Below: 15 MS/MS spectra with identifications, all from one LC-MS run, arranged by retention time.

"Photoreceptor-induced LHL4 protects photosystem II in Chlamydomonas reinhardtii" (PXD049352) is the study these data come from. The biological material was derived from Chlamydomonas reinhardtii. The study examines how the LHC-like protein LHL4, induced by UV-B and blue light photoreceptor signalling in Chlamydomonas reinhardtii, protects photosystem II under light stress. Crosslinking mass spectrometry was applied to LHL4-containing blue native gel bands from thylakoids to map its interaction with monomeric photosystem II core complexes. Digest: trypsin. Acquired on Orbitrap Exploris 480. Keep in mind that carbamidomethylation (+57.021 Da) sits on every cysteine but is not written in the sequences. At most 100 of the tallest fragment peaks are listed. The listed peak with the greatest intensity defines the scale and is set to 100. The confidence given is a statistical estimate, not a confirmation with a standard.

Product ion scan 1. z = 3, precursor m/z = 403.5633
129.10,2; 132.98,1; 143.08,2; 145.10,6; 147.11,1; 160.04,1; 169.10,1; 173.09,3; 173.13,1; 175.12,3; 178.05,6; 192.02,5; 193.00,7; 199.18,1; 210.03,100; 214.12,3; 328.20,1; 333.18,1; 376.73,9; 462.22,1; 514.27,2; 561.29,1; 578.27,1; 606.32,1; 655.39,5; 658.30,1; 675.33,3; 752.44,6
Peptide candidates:
1. TAAAAAPPAKPSR - very likely
Observed mass: 1207.668 Da
Assignments: 376.73 (y7^2) | 145.10 (a2) | 752.44 (y7) | 655.39 (y6) | 173.09 (b2) | 175.12 (y1) | 328.20 (y6^2)
Probable second peptide in the scan: MNVEADK, 2+, precursor 403.69. Ions: 147.11 (y1) | 333.18 (y3) | 462.22 (y4) | 561.29 (y5) | 675.33 (y6)

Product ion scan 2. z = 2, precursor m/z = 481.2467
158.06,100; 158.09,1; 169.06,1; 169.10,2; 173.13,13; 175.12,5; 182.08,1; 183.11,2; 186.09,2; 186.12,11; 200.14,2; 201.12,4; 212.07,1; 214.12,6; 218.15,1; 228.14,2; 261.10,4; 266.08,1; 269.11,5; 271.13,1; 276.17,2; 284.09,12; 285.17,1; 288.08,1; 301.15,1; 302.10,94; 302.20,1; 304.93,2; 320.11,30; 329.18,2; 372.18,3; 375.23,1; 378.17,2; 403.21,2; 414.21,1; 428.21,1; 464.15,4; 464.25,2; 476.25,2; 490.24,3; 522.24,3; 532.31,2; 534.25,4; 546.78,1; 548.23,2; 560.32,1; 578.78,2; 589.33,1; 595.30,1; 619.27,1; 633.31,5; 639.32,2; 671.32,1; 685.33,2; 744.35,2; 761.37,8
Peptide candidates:
1. TVQVMNNR - very likely
Observed mass: 960.479 Da
Assignments: 173.13 (a2) | 761.37 (y6) | 175.12 (y1) | 633.31 (y5) | 534.25 (y4) | 201.12 (b2) | 329.18 (b3) | 183.11 (b2-18) | 744.35 (y6-17) | 403.21 (y3) | 158.09 (y1-17)

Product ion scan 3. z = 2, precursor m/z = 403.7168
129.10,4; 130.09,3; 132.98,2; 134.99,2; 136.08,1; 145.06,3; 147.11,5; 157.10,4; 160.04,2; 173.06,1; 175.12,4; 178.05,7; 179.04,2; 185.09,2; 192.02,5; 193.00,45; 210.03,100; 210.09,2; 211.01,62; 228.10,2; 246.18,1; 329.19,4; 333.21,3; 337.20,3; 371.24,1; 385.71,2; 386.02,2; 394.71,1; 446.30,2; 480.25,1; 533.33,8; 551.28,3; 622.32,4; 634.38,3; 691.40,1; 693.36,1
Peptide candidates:
1. DGTSLSVK - very likely
Observed mass: 805.419 Da
Assignments: 533.33 (y5) | 147.11 (y1) | 129.10 (y1-18) | 333.21 (y3) | 337.20 (y7-18^2) | 634.38 (y6) | 145.06 (a2) | 130.09 (y1-17) | 446.30 (y4) | 173.06 (b2) | 394.71 (precursor-18^2) | 246.18 (y2) | 691.40 (y7)

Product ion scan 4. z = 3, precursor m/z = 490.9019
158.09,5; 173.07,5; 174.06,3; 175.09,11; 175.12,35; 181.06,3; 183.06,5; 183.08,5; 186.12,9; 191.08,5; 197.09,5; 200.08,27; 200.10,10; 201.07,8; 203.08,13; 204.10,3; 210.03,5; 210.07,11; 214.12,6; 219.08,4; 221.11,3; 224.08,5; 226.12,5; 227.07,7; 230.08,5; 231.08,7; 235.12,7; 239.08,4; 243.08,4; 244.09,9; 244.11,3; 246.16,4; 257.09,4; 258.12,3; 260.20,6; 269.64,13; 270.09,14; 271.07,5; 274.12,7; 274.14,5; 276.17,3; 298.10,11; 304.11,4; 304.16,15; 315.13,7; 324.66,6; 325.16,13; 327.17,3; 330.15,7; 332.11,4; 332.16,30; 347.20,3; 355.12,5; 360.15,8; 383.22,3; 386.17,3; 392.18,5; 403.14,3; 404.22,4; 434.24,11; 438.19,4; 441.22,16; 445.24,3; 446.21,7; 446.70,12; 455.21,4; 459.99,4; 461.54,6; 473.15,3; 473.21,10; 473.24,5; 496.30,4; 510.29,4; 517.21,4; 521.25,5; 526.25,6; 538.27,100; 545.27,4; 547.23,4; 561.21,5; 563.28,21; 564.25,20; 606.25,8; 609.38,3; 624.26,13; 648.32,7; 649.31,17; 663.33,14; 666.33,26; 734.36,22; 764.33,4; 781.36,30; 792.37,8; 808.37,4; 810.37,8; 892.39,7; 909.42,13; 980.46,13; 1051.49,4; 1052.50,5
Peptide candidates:
1. CHPQTIAVCQTR - near certain
Observed mass: 1469.684 Da
Assignments: 175.12 (y1) | 332.16 (y5^2) | 734.36 (y6) | 564.25 (y4) | 663.33 (y5) | 624.26 (b5) | 298.10 (b2) | 606.25 (b5-18) | 274.12 (y4-17^2) | 158.09 (y1-17) | 404.22 (y3) | 808.37 (b7) | 547.23 (y4-17) | 276.17 (y2)
Probable second peptide in the scan: NVIHGSDSVESATR, 3+, precursor 491.24. Ions: 214.12 (b2) | 347.20 (y3) | 434.24 (y4) | 563.28 (y5) | 810.37 (b8)

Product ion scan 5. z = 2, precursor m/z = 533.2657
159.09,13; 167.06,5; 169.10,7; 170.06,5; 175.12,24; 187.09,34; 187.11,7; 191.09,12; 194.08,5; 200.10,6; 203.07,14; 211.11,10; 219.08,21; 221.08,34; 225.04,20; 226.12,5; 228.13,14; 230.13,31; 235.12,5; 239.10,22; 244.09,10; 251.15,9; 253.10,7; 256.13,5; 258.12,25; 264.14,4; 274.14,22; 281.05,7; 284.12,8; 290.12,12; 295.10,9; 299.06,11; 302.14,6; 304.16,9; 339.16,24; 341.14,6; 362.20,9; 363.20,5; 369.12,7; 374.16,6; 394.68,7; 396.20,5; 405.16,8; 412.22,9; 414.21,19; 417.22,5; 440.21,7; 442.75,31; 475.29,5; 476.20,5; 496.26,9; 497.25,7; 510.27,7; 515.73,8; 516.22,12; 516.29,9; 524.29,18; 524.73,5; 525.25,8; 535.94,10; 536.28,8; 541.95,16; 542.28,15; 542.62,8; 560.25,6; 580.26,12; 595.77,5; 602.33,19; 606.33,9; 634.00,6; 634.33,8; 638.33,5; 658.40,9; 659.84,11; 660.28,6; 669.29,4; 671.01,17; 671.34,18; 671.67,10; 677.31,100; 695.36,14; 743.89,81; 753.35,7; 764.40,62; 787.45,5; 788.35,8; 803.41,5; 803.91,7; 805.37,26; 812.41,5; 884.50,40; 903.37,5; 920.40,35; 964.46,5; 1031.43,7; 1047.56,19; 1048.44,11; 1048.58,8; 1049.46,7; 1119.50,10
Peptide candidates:
1. SDVSAMINTK - very likely
Observed mass: 1064.517 Da
Assignments: 764.40 (y7) | 274.14 (a3) | 203.07 (b2) | 606.33 (y5) | 362.20 (y3) | 284.12 (b3-18) | 302.14 (b3) | 475.29 (y4)

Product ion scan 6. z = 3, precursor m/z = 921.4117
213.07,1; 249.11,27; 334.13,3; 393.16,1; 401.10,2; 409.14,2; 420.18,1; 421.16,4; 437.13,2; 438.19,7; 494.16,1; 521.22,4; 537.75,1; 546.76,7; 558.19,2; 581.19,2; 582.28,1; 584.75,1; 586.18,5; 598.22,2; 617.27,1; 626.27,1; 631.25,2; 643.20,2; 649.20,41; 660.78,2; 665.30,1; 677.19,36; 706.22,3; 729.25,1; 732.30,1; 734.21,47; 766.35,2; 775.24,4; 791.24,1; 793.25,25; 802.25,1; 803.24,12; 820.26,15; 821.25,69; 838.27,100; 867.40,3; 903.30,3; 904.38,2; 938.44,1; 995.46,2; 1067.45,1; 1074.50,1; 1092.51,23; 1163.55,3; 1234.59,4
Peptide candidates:
1. ACGDQVTTAYTTCVAAPGATTTTCGAR - very likely
Observed mass: 2761.213 Da
Assignments: 1092.51 (y11) | 546.76 (y11^2) | 1234.59 (y13) | 1163.55 (y12) | 867.40 (y8) | 995.46 (y10) | 766.35 (y7) | 904.38 (b9) | 631.25 (b6) | 938.44 (y9) | 1067.45 (b10) | 665.30 (y6) | 732.30 (b7) | 582.28 (y12^2) | 537.75 (y11-18^2) | 1074.50 (y11-18)

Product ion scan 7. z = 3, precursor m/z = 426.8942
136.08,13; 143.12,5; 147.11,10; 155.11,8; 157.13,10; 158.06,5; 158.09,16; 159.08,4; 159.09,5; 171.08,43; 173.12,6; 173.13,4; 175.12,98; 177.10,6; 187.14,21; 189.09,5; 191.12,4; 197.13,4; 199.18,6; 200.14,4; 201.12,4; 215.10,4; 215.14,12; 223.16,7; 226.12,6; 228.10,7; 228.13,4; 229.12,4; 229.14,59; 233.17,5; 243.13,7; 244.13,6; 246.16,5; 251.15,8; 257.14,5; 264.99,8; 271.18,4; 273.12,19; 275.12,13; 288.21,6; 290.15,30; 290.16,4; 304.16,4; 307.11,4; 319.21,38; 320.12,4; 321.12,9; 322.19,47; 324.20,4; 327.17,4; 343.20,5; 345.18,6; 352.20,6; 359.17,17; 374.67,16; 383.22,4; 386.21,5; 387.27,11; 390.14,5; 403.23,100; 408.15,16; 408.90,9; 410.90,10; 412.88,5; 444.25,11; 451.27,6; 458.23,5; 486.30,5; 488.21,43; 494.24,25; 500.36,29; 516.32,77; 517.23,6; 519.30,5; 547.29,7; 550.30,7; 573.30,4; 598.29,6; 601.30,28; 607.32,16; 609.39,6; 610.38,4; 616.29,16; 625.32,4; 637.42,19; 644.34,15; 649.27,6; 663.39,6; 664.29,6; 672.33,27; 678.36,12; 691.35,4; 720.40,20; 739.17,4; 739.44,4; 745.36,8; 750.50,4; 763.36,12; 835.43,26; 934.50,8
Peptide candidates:
1. TDKVDGFLLDR - near certain
Observed mass: 1277.661 Da
Assignments: 403.23 (y3) | 175.12 (y1) | 516.32 (y4) | 290.15 (y2) | 835.43 (y7) | 720.40 (y6) | 273.12 (y2-17) | 158.09 (y1-17) | 616.29 (b6) | 763.36 (b7) | 444.25 (b4) | 745.36 (b7-18) | 934.50 (y8) | 598.29 (b6-18) | 345.18 (b3) | 663.39 (y5) | 189.09 (a2) | 386.21 (y3-17) | 458.23 (int(DKVD)) | 343.20 (int(DKV)) | 327.17 (b3-18) | 320.12 (int(DGF))

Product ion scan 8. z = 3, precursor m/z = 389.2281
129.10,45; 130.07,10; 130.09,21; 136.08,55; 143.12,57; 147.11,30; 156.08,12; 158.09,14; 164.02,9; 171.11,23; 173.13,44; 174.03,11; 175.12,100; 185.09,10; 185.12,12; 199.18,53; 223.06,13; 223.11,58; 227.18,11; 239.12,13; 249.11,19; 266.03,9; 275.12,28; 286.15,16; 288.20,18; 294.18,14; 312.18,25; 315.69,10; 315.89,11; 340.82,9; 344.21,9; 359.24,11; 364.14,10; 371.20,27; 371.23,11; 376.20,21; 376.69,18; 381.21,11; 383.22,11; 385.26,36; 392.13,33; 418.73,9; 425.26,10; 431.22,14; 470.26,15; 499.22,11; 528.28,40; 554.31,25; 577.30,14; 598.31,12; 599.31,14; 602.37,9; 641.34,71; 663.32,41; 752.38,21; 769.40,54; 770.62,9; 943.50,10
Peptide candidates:
1. LLGLQSELHR - near certain
Observed mass: 1164.662 Da
Assignments: 175.12 (y1) | 641.34 (y5) | 769.40 (y6) | 199.18 (a2) | 312.18 (y2) | 554.31 (y4) | 376.20 (y6-18^2) | 752.38 (y6-17) | 376.69 (y6-17^2) | 470.26 (y8^2) | 158.09 (y1-17) | 227.18 (b2) | 425.26 (y3)

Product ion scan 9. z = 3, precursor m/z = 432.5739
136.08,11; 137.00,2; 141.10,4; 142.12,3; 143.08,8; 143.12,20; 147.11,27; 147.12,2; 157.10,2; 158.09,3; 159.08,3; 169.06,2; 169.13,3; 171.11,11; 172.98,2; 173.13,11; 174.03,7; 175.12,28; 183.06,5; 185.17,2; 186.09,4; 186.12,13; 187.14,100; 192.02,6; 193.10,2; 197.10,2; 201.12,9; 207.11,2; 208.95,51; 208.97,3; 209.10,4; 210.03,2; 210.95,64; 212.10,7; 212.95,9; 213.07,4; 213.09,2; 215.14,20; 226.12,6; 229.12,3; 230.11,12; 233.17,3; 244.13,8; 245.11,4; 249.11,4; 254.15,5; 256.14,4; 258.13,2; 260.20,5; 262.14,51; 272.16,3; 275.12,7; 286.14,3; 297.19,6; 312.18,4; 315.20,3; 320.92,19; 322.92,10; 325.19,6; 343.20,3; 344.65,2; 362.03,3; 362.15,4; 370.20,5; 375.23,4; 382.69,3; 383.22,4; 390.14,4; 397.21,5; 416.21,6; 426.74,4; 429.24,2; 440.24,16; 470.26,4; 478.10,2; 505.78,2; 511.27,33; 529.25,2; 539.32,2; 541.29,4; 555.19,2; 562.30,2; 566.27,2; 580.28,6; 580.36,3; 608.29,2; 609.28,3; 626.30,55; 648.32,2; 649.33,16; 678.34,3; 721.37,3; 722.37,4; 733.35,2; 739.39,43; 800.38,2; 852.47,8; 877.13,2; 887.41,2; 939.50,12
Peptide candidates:
1. TLAASLLDAGAHR - near certain
Observed mass: 1294.700 Da
Assignments: 187.14 (a2) | 626.30 (y6) | 739.39 (y7) | 511.27 (y5) | 175.12 (y1) | 215.14 (b2) | 440.24 (y4) | 230.11 (int(AAS)) | 939.50 (y9) | 852.47 (y8) | 212.10 (int(AAS-18)) | 370.20 (y7^2) | 254.15 (int(ASL-18)) | 470.26 (y9^2) | 256.14 (y5^2) | 383.22 (y3) | 312.18 (y2) | 541.29 (y11^2) | 426.74 (y8^2) | 272.16 (int(ASL)) | 343.20 (int(LAAS)) | 158.09 (y1-17) | 609.28 (y6-17) | 721.37 (y7-18) | 429.24 (int(SLLD)) | 608.29 (y6-18) | 539.32 (b6-18) | 505.78 (y10^2)

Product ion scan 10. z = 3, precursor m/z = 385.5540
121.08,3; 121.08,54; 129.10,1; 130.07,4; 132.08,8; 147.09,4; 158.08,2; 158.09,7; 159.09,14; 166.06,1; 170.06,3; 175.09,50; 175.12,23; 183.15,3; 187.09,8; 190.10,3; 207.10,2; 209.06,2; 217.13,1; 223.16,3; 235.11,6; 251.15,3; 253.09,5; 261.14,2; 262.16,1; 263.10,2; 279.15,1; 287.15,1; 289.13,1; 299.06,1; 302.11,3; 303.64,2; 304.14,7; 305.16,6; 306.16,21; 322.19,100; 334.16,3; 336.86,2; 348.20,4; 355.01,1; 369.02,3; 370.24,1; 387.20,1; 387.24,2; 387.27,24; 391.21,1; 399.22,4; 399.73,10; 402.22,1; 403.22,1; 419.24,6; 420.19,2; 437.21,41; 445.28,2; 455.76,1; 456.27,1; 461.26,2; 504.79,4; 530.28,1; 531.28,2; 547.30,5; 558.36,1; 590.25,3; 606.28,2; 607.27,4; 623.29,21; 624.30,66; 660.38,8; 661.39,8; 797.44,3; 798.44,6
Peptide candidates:
1. FPLHIQPFR - near certain
Observed mass: 1153.640 Da
Assignments: 322.19 (y2) | 175.12 (y1) | 660.38 (y5) | 158.09 (y1-17) | 419.24 (y3) | 305.16 (y2-17) | 547.30 (y4) | 399.22 (y6^2) | 348.20 (int(PLH)) | 797.44 (y6) | 530.28 (y4-17) | 217.13 (a2) | 402.22 (y3-17) | 455.76 (y7^2)

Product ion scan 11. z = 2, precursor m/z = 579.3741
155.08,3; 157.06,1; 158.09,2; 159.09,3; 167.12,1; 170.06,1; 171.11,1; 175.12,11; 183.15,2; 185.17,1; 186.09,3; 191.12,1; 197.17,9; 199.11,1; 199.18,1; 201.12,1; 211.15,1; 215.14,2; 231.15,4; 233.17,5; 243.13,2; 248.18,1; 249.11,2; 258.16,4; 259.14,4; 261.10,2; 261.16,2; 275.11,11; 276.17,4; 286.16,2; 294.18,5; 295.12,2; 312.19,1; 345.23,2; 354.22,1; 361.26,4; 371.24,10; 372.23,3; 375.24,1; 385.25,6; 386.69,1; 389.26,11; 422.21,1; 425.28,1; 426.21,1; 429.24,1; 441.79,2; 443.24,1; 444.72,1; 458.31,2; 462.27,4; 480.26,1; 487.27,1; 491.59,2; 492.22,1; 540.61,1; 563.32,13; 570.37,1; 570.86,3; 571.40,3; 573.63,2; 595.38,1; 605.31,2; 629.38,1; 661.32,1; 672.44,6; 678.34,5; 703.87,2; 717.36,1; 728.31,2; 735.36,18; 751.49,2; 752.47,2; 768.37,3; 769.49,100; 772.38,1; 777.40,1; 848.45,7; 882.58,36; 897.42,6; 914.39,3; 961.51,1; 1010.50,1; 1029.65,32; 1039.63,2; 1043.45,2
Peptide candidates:
1. KFLPTLIGIR - near certain
Observed mass: 1156.734 Da
Assignments: 769.49 (y7) | 882.58 (y8) | 1029.65 (y9) | 389.26 (b3) | 175.12 (y1) | 371.24 (b3-18) | 385.25 (y7^2) | 672.44 (y6) | 294.18 (b5^2) | 276.17 (b2) | 259.14 (b2-17) | 361.26 (a3) | 258.16 (b2-18) | 570.86 (precursor-17^2) | 372.23 (b3-17) | 571.40 (y5) | 458.31 (y4) | 215.14 (int(TL)) | 752.47 (y7-17) | 441.79 (y8^2) | 183.15 (int(LP-28)) | 751.49 (y7-18) | 345.23 (y3) | 158.09 (y1-17) | 570.37 (precursor-18^2) | 211.15 (int(LP)) | 312.19 (int(LPT)) | 248.18 (a2) | 425.28 (int(LPTL)) | 171.11 (int(IG)) | 595.38 (int(PTLIGI)) | 199.11 (int(PT))
Probable second peptide in the scan: FLEYLEMGR, 2+, precursor 579.29. Ions: 261.16 (b2) | 492.22 (y4) | 605.31 (y5) | 768.37 (y6) | 897.42 (y7) | 1010.50 (y8)

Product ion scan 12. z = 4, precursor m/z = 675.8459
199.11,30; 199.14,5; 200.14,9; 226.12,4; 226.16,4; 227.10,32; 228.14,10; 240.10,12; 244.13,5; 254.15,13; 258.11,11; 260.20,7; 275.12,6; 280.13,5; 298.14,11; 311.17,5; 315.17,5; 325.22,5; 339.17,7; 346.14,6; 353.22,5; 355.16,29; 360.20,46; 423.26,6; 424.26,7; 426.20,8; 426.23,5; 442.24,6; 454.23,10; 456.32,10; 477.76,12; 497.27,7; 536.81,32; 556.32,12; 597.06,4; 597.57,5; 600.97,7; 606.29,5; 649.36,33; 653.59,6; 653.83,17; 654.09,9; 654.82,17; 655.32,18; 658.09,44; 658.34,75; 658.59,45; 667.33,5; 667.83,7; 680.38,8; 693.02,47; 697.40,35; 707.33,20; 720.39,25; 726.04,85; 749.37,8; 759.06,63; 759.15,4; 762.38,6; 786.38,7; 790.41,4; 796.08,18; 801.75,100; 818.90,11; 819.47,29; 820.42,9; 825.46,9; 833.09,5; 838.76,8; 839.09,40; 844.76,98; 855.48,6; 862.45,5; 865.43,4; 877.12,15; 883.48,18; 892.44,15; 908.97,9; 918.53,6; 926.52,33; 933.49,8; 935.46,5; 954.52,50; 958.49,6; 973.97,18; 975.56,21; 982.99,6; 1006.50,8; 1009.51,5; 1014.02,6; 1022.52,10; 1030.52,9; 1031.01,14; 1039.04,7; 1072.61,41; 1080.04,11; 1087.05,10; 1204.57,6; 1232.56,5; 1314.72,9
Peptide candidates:
1. APEQVVLYFNAYRRQYVQDAGGR - very likely
Observed mass: 2699.354 Da
Assignments: 801.75 (y20^3) | 844.76 (y21^3) | 726.04 (y18^3) | 658.34 (y22^4 isotope) | 759.06 (y19^3) | 693.02 (y17^3) | 360.20 (y4) | 658.59 (y22^4 2nd isotope) | 658.09 (y22^4) | 355.16 (int(PEQ)) | 720.39 (b7-17) | 655.32 (y16^3) | 973.97 (y16-17^2) | 892.44 (y15-17^2) | 877.12 (y22^3) | 298.14 (b3) | 1080.04 (y18-17^2) | 818.90 (y14-17^2) | 454.23 (int(PEQV)) | 1030.52 (b9-17) | 426.20 (b4) | 600.97 (y15^3) | 280.13 (b3-18)

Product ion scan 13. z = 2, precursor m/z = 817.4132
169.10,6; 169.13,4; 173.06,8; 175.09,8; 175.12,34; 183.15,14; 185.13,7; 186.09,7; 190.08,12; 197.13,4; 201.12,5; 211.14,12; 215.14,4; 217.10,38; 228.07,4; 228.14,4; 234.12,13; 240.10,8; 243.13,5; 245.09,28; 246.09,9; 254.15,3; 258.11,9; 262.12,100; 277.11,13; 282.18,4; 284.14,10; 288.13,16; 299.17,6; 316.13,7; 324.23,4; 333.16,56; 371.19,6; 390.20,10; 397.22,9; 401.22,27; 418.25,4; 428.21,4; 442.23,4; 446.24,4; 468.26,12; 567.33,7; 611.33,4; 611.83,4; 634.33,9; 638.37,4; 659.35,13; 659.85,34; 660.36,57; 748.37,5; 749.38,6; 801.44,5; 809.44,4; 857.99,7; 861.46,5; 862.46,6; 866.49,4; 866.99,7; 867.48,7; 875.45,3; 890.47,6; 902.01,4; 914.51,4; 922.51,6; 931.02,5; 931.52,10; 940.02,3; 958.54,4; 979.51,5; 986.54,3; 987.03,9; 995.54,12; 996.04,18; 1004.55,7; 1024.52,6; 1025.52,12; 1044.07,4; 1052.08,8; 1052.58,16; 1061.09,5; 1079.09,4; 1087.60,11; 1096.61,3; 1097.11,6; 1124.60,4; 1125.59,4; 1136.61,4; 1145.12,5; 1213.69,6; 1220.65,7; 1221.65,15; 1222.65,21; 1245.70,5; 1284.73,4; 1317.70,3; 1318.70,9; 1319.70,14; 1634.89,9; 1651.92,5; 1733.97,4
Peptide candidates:
1. MNAPPVYLNPFTNR - very likely
Observed mass: 1632.812 Da
Assignments: 175.12 (y1) | 659.35 (y11^2) | 246.09 (b2) | 634.33 (y5) | 1220.65 (y10) | 1024.52 (y8) | 748.37 (y6) | 861.46 (y7) | 1317.70 (y11)

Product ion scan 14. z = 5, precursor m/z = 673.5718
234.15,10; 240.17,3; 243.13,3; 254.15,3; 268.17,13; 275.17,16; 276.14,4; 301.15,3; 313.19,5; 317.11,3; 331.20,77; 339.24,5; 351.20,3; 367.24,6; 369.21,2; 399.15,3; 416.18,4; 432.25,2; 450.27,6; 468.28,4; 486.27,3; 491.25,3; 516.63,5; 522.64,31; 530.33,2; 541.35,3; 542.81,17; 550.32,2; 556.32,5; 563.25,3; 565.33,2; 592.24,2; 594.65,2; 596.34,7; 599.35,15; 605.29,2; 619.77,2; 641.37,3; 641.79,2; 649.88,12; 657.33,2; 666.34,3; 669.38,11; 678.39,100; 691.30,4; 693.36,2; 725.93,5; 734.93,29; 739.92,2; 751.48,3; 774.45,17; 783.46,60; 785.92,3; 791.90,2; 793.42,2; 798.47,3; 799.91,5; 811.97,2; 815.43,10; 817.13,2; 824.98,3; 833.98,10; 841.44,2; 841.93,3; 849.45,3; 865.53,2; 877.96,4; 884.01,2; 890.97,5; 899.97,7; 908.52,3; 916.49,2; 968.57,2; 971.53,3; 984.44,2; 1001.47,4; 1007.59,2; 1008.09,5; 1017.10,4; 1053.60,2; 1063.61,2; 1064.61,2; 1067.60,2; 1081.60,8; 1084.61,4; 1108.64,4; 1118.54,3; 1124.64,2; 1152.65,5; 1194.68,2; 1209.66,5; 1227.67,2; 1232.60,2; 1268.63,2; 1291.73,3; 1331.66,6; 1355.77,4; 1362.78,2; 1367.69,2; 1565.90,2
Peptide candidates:
1. AKPSKVNSDFQEPGLVTPLGTLLRPLNSEAGK - near certain
Observed mass: 3362.823 Da
Assignments: 678.39 (y13^2) | 783.46 (y15^2) | 522.64 (y15^3) | 734.93 (y14^2) | 774.45 (y15-18^2) | 542.81 (y10^2) | 275.17 (y3) | 599.35 (y11^2) | 268.17 (int(PGL)) | 649.88 (y12^2) | 669.38 (y13-18^2) | 833.98 (y16^2) | 815.43 (y8) | 899.97 (b17^2) | 367.24 (int(PGLV)) | 1331.66 (b12) | 890.97 (b17-18^2) | 799.91 (b15^2) | 1008.09 (y20-18^2) | 313.19 (int(KPS)) | 556.32 (y16^3) | 725.93 (y14-18^2) | 1084.61 (y10) | 276.14 (int(FQ)) | 1017.10 (y20^2) | 468.28 (int(PGLVT)) | 1355.77 (y13) | 416.18 (int(VNSD)) | 824.98 (y16-18^2) | 301.15 (int(VNS)) | 317.11 (int(NSD)) | 849.45 (b16^2) | 491.25 (y5) | 641.37 (y12-17^2) | 666.34 (b12^2) | 971.53 (y9) | 486.27 (y9^2) | 605.29 (y6) | 369.21 (int(TPLG)) | 657.33 (b12-18^2) | 565.33 (int(PGLVTP)) | 1565.90 (y15) | 968.57 (y19^2)

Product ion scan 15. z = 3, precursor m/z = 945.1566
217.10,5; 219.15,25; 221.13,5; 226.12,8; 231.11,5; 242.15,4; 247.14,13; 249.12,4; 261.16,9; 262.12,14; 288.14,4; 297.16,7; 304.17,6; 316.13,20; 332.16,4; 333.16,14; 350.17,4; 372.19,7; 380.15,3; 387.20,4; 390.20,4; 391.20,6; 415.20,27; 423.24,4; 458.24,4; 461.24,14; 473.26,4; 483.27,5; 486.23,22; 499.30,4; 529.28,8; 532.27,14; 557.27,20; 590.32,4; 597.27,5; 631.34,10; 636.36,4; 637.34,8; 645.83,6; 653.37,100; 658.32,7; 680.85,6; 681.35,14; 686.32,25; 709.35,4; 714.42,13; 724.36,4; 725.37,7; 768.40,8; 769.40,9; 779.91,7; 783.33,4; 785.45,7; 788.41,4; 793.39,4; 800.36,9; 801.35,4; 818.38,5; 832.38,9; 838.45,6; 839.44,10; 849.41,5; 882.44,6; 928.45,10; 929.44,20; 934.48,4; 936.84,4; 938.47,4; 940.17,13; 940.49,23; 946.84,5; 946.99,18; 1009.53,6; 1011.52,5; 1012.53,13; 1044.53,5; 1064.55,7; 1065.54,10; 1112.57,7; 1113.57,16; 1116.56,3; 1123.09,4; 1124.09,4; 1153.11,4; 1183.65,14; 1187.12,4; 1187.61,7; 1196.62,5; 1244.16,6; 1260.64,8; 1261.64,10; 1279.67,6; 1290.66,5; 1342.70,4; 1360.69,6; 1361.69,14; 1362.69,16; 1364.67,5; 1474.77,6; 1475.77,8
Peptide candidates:
1. FVGFSVKPSDPQAITFTATADPGPLNR - very likely
Observed mass: 2832.448 Da
Assignments: 653.37 (y6) | 219.15 (a2) | 940.49 (y9) | 247.14 (b2) | 839.44 (y8) | 768.40 (y7) | 637.34 (b6) | 1112.57 (y11) | 297.16 (int(PQA)) | 1064.55 (b10) | 304.17 (b3) | 391.20 (int(VGFS)) | 1360.69 (b13) | 680.85 (b13^2) | 1011.52 (y10) | 938.47 (b18-18^2) | 332.16 (int(TFT-18)) | 499.30 (y4) | 423.24 (b8-17^2) | 350.17 (int(TFT)) | 1342.70 (b13-18) | 636.36 (y6-17)